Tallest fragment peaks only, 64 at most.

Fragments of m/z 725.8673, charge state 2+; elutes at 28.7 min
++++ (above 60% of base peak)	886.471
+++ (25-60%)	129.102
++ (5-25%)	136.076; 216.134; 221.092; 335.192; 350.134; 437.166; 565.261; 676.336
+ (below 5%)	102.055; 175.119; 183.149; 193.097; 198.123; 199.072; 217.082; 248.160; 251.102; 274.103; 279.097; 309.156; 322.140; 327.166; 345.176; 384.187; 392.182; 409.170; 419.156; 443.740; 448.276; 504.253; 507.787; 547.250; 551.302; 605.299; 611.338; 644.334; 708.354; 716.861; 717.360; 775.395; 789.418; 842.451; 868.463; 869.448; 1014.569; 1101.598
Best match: YGESKPIATNNTR
Confidence: confident, 99%
Modifications: none
Formula: C61H99N19O22
Calculated monoisotopic mass: 1449.7212 Da
Precursor error: -0.8 ppm
Share of listed intensity explained: 83%
Bonds covered: 10 of 12
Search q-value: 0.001
Observed mass: 1449.720 Da
Ion assignments: 175.119 -> y1 | 504.253 -> y4 | 605.299 -> y5 | 676.336 -> y6 | 789.418 -> y7 | 886.471 -> y8 | 443.740 -> y8^2 | 1014.569 -> y9 | 507.787 -> y9^2 | 1101.598 -> y10 | 551.302 -> y10^2 | 644.334 -> y12^2 | 221.092 -> b2 | 350.134 -> b3 | 437.166 -> b4 | 565.261 -> b5 | 775.395 -> b7 | 868.463 -> y8-H2O | 869.448 -> y8-NH3 | 419.156 -> b4-H2O | 547.250 -> b5-H2O | 193.097 -> a2 | 322.140 -> a3 | 409.170 -> a4 | 716.861 -> precursor-H2O^2 | 717.360 -> precursor-NH3^2 | 198.123 -> int. SK-H2O | 199.072 -> int. ES-H2O | 216.134 -> int. SK | 217.082 -> int. ES | 274.103 -> int. GES | 327.166 -> int. ESK-H2O | 345.176 -> int. ESK | 102.055 -> immonium E | 136.076 -> immonium Y

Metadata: Biological source: Maribacter sp. MAR_2009_72. Sample details: strain: MAR_2009_72 (DSM 29384); material: cells; medium: HaHa_100V with 0.3 g/L casamino acids; treatment: galactose; dose: 2 g/L; time: harvest at OD600 0.25. Protease used: trypsin. The fragmentation method was HCD, and the measurements were made on Q Exactive HF.